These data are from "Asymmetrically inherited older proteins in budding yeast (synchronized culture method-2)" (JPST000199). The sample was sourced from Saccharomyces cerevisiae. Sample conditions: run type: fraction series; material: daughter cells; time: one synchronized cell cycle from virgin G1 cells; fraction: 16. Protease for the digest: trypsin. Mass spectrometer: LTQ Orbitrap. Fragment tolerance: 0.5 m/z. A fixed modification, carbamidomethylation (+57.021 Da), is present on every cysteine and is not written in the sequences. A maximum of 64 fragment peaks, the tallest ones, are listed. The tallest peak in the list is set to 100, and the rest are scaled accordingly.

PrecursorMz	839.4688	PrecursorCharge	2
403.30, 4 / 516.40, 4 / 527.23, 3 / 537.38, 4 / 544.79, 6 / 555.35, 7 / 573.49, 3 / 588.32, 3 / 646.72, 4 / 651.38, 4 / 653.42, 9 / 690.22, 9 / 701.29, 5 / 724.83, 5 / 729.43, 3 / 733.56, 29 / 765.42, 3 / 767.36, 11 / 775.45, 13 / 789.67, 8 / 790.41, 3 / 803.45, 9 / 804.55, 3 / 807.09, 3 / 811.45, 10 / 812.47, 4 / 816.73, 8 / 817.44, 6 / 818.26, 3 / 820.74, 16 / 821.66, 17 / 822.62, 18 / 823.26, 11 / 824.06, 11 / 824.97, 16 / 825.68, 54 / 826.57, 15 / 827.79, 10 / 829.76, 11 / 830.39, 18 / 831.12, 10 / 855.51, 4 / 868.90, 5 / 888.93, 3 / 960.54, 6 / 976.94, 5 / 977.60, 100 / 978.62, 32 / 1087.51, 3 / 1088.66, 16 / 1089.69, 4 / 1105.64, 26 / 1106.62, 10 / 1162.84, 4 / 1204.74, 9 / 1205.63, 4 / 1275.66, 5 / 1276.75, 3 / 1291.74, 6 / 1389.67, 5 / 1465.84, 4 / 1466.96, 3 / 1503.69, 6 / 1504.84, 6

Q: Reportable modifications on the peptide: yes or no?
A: Modifications to report: none.

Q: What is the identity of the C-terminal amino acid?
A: Arginine, i.e. R.

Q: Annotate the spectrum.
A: {"977.60": "y8", "978.62": "y8 M+1", "733.56": "y13^2+", "1105.64": "y9", "830.39": "prec-H2O^2+", "1088.66": "y9-NH3", "767.36": "y6", "1106.62": "y9 M+1", "690.22": "y12^2+", "1204.74": "y10", "653.42": "y5", "555.35": "b6-H2O", "960.54": "y8-NH3", "1291.74": "y11", "1275.66": "b12", "701.29": "b7", "1465.84": "y13", "1089.69": "y9-NH3 M+1", "516.40": "y4", "1205.63": "y10 M+1", "403.30": "y3", "1466.96": "y13 M+1", "573.49": "b6", "1276.75": "b12 M+1"}

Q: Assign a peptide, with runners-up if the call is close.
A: VISSSVQPLNHLIDR [99%]

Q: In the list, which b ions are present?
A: b6, b7 and b12.

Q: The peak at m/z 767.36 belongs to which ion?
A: mz=767.36; ion=y6; description=the last 6 residues (NHLIDR), charge 1+